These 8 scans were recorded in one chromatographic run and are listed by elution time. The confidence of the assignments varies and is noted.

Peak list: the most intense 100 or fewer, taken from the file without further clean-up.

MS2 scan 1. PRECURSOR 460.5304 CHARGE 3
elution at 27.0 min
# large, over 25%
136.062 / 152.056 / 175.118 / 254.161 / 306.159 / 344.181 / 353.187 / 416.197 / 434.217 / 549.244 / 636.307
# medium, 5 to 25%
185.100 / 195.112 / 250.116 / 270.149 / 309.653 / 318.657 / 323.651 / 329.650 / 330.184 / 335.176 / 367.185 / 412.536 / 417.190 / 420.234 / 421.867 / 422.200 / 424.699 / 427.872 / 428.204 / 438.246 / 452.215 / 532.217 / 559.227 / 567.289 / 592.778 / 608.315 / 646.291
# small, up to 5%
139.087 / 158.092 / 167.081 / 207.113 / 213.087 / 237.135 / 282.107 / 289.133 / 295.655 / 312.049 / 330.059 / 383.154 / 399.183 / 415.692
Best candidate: PRPSES(+79.97)PDQMR (0.98)
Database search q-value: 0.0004 | Protein: Period circadian protein homolog 3 (PER3, P56645) | Measured neutral mass: 1378.569 Da | Order not shown by the fragments: P1-R2, P3-S4
Annotated peaks: 158.092 [y1-NH3+], 175.118 [y1+], 213.087 [internal PD], 237.135 [b2-NH3+], 254.161 [b2+], 289.133 [y2-NH3+], 306.159 [y2+], 318.657 [b6-H3PO4++], 323.651 [y5++], 367.185 [b7-H3PO4++], 417.190 [y3-NH3+], 420.234 [b4-H2O+], 424.699 [b8-H3PO4++], 427.872 [precursor-H3PO4+++], 428.204 [precursor-H3PO4+++ isotope], 434.217 [y3+], 438.246 [b4+], 532.217 [y4-NH3+], 549.244 [y4+], 567.289 [b5+], 592.778 [y10-H3PO4++], 636.307 [b6-H3PO4+], 646.291 [y5+]

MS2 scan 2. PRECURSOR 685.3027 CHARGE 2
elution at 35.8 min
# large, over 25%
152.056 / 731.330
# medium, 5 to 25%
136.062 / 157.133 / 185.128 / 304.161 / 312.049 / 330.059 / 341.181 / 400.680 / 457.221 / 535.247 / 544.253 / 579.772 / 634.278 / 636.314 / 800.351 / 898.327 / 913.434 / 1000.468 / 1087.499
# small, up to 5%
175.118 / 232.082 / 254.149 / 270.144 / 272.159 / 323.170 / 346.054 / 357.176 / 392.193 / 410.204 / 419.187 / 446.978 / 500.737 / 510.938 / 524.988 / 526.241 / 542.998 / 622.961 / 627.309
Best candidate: LASSLS(+79.97)PSQDER (0.99)
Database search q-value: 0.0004 | Protein: Nucleolar protein 4-like (NOL4L, Q96MY1) | Measured neutral mass: 1368.591 Da | Order not shown by the fragments: L1-A2, S4-L5, S8-Q9
Annotated peaks: 157.133 [a2+], 175.118 [y1+], 185.128 [b2+], 254.149 [b3-H2O+], 272.159 [b3+], 304.161 [y2+], 341.181 [b4-H2O+], 400.680 [y7-H3PO4++], 419.187 [y3+], 457.221 [y8-H3PO4++], 500.737 [y9-H3PO4++], 544.253 [y10-H3PO4++], 579.772 [y11-H3PO4++], 634.278 [y5+], 636.314 [precursor-H3PO4++], 731.330 [y6+], 800.351 [y7-H3PO4+], 898.327 [y7+], 913.434 [y8-H3PO4+], 1000.468 [y9-H3PO4+], 1087.499 [y10-H3PO4+]

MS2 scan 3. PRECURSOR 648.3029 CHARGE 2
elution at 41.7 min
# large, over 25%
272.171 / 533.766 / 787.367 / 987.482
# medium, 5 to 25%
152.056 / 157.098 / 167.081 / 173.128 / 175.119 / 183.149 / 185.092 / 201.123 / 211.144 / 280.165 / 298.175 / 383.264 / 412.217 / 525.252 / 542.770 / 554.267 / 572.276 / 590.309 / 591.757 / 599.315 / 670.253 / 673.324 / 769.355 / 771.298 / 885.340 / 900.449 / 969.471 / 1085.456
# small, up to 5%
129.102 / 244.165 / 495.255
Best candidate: LPSLNTGSSS(+79.97)PR (0.85); else LPSLNTGS(+79.97)SSPR (0.05); else LPSLNTGSS(+79.97)SPR (0.05)
Protein: TRAF-type zinc finger domain-containing protein 1 (TRAFD1, O14545) | Measured neutral mass: 1294.591 Da | Order not shown by the fragments: G7-S10
Annotated peaks under the best match: 157.098 [internal PS-CO], 167.081 [internal PS-H2O], 173.128 [internal SL-CO], 175.119 [y1+], 183.149 [a2+], 185.092 [internal PS], 201.123 [internal SL], 211.144 [b2+], 272.171 [y2+], 280.165 [b3-H2O+], 298.175 [b3+], 412.217 [internal PSLN], 542.770 [y11-H3PO4++], 572.276 [y6-H3PO4+], 591.757 [y11++], 599.315 [precursor-H3PO4++], 670.253 [y6+], 673.324 [y7-H3PO4+], 771.298 [y7+], 787.367 [y8-H3PO4+], 885.340 [y8+], 900.449 [y9-H3PO4+], 987.482 [y10-H3PO4+], 1085.456 [y10+]

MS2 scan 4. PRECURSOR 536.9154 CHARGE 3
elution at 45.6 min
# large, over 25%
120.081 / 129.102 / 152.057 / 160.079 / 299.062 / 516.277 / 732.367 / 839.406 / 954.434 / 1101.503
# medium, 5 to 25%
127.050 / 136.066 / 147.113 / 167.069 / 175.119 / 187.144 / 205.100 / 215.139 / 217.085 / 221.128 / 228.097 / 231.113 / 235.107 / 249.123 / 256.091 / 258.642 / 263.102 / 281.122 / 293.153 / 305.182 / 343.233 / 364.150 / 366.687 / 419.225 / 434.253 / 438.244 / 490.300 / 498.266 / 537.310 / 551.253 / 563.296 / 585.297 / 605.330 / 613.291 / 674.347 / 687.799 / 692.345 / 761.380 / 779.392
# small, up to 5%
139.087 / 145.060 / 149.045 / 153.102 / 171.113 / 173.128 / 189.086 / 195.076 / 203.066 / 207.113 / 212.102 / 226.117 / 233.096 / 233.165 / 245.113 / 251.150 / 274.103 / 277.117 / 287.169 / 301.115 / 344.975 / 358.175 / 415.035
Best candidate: KLTFDSSFS(+79.97)PNTGK (0.99)
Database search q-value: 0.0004 | Protein: Non-selective voltage-gated ion channel VDAC1 (VDAC1, P21796) | Measured neutral mass: 1607.724 Da | Order not shown by the fragments: K1-T3, F8-S9, T12-G13
Annotated peaks: 120.081 [Imm-F], 129.102 [y1-H2O+], 147.113 [y1+], 258.642 [y5++], 287.169 [y3-H2O+], 293.153 [y6-H3PO4++], 305.182 [y3+], 343.233 [b3+], 364.150 [internal TFD], 366.687 [y7-H3PO4++], 419.225 [y4+], 490.300 [b4+], 498.266 [y5-H2O+], 516.277 [y5+], 585.297 [y6-H3PO4+], 605.330 [b5+], 674.347 [b6-H2O+], 732.367 [y7-H3PO4+], 761.380 [b7-H2O+], 779.392 [b7+]

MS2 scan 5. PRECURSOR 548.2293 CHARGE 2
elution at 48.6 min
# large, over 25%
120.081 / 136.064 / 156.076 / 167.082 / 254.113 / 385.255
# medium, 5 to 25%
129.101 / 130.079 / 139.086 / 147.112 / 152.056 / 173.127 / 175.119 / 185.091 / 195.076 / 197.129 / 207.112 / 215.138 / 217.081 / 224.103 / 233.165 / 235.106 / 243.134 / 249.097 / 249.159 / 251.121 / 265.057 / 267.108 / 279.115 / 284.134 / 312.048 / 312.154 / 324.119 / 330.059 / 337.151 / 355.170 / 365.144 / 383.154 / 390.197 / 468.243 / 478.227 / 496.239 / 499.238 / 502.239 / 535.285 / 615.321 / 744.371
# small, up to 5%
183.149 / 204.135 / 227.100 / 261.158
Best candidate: S(+79.97)PSELFAQH (0.85); else SPS(+79.97)ELFAQH (0.10)
Protein: Thyroid hormone receptor-associated protein 3 (THRAP3, Q9Y2W1) | Measured neutral mass: 1094.444 Da | Order not shown by the fragments: S1-P2
Annotated peaks under the best match: 120.081 [Imm-F], 156.076 [y1+], 167.082 [b2-H3PO4+], 185.091 [internal PS], 215.138 [internal EL-CO], 217.081 [internal SE], 233.165 [internal LF-CO], 243.134 [internal EL], 254.113 [b3-H3PO4+], 261.158 [internal LF], 265.057 [b2+], 267.108 [y2-NH3+], 284.134 [y2+], 355.170 [y3+], 383.154 [b4-H3PO4+], 390.197 [internal ELF], 496.239 [b5-H3PO4+], 499.238 [precursor-H3PO4++], 502.239 [y4+], 615.321 [y5+], 744.371 [y6+]

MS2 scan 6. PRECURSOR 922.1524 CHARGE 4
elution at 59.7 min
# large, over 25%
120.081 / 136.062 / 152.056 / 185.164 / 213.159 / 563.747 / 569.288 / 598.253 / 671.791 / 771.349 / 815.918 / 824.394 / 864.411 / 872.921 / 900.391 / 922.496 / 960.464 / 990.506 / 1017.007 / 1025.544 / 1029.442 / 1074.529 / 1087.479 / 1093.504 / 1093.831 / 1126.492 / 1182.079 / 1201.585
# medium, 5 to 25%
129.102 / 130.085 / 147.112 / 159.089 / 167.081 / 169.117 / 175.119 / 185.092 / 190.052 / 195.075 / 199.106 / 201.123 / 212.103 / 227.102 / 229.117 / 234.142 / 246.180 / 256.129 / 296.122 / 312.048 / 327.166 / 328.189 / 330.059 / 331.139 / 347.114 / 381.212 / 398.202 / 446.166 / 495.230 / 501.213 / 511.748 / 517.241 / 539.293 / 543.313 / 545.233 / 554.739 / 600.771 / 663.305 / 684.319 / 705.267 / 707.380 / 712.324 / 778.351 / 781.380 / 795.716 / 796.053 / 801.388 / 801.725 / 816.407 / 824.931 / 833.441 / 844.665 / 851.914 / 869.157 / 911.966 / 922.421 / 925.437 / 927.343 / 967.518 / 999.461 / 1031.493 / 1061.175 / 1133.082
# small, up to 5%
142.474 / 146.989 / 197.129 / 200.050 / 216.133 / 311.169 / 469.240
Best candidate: LVDVS(+79.97)PDRGS(+79.97)PPSRVPQALNFS(+79.97)PEESDSTFSK (0.80)
Measured neutral mass: 3684.580 Da
Annotated peaks: 120.081 [Imm-F], 129.102 [y1-H2O+], 130.085 [y1-NH3+], 147.112 [y1+], 185.164 [a2+], 213.159 [b2+], 216.133 [y2-H2O+], 234.142 [y2+], 328.189 [b3+], 381.212 [y3+], 554.739 [y10-H2O++], 563.747 [y10++], 569.288 [y5+], 598.253 [y11-H3PO4++], 671.791 [y12-H3PO4++], 684.319 [y6+], 771.349 [y7+], 900.391 [y8+], 925.437 [b17-H3PO4++], 1029.442 [y9+], 1074.529 [b20-H3PO4++], 1126.492 [y10+], 1201.585 [y22-H3PO4++]

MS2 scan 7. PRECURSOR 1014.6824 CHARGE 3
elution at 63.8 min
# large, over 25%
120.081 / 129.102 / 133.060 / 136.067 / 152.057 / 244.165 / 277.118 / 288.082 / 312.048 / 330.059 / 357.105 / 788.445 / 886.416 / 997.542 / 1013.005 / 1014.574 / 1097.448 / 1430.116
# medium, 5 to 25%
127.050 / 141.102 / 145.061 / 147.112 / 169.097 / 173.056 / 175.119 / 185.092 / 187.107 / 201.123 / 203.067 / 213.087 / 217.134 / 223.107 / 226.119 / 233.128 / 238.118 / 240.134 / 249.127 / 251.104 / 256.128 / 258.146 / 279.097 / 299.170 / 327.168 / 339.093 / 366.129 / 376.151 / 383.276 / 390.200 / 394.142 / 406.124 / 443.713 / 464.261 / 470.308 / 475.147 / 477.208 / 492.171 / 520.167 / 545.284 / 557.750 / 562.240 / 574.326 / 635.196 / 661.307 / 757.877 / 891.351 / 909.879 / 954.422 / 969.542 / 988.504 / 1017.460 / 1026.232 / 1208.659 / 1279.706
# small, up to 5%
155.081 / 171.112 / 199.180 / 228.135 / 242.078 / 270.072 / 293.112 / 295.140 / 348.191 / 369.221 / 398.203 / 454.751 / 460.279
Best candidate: DGDSYDPYDFS(+79.97)DT(+79.97)EEEMPQVHT(+79.97)PK (0.20); else DGDSYDPY(+79.97)DFSDT(+79.97)EEEMPQVHT(+79.97)PK (0.15); else DGDS(+79.97)YDPYDFS(+79.97)DTEEEMPQVHT(+79.97)PK (0.15); else DGDSYDPY(+79.97)DFS(+79.97)DTEEEMPQVHT(+79.97)PK (0.15)
Measured neutral mass: 3041.025 Da
Annotated peaks under the best match: 120.081 [Imm-F], 129.102 [y1-H2O+], 145.061 [a2+], 147.112 [y1+], 173.056 [b2+], 244.165 [y2+], 270.072 [b3-H2O+], 288.082 [b3+], 357.105 [b4-H2O+], 366.129 [internal DSY], 376.151 [internal YDP], 443.713 [y7++], 464.261 [y4-H3PO4+], 520.167 [b5-H2O+], 562.240 [y4+], 635.196 [b6-H2O+], 661.307 [y5+], 788.445 [y7-H3PO4+], 886.416 [y7+], 1017.460 [y8+]

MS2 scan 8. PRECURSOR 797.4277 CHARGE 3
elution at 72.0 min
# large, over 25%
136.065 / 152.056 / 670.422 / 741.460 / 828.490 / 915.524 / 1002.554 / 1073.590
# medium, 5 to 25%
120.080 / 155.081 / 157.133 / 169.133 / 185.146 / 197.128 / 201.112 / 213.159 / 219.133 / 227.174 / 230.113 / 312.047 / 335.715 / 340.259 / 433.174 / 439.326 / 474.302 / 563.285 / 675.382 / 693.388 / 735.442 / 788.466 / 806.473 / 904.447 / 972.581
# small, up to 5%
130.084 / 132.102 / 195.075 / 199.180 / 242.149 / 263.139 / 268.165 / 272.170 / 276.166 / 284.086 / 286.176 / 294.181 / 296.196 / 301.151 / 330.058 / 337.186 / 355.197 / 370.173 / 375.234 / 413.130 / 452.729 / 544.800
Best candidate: ALTS(+79.97)PLQLLATQASSSAPVVVTR (0.98)
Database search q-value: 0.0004 | Protein: Forkhead box protein K1 (FOXK1, P85037) | Measured neutral mass: 2389.261 Da | Order not shown by the fragments: A1-T3, S4-L8, L9-Q12, P18-V19, T22-R23
Annotated peaks: 157.133 [a2+], 169.133 [internal PV-CO], 197.128 [internal PV], 199.180 [internal LL-CO], 227.174 [internal LL], 230.113 [internal TQ], 242.149 [internal LQ], 268.165 [b3-H2O+], 276.166 [y2+], 286.176 [b3+], 296.196 [internal PVV], 301.151 [internal ATQ], 335.715 [y6++], 355.197 [b4-H3PO4+], 375.234 [y3+], 474.302 [y4+], 670.422 [y6+], 693.388 [b7-H3PO4+], 741.460 [y7+], 806.473 [b8-H3PO4+], 828.490 [y8+], 904.447 [b8+], 915.524 [y9+], 1002.554 [y10+], 1073.590 [y11+]

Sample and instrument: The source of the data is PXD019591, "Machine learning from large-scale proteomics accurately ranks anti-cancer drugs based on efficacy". Sample species: Homo sapiens. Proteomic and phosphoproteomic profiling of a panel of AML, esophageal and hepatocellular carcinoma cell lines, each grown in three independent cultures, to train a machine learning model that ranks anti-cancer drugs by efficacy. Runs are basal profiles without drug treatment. Experimental condition: material: cancer cell line. Enzymatic digestion was performed using trypsin. The instrument in this experiment was Q Exactive Plus.